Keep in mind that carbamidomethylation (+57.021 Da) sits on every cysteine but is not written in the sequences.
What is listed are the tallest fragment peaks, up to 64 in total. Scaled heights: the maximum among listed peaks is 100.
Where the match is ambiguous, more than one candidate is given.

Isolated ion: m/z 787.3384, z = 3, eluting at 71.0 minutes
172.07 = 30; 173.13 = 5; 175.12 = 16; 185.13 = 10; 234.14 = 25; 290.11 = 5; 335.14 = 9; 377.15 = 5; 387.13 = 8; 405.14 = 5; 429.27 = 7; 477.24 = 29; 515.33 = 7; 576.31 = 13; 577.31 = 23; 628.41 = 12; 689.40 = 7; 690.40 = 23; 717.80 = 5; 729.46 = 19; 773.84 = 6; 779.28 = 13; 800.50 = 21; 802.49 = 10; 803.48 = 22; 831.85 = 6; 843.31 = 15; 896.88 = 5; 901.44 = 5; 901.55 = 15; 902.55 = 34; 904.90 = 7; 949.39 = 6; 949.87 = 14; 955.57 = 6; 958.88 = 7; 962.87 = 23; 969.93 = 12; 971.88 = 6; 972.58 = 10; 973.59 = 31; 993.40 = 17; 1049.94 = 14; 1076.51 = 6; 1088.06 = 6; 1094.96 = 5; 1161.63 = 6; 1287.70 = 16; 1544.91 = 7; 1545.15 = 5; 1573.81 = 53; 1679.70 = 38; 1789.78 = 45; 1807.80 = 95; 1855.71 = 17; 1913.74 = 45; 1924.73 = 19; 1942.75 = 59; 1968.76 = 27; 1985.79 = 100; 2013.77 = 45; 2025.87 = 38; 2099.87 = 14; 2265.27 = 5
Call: no reliable match
Neutral mass: 2358.993 Da

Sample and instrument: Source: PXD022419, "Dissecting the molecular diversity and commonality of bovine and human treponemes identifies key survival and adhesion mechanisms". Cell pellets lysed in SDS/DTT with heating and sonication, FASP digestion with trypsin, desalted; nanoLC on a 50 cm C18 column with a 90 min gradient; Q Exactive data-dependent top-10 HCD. Experimental condition: organism: Treponema phagedenis; material: cell pellet. Peptides were produced with trypsin as the protease. MS used: Q Exactive.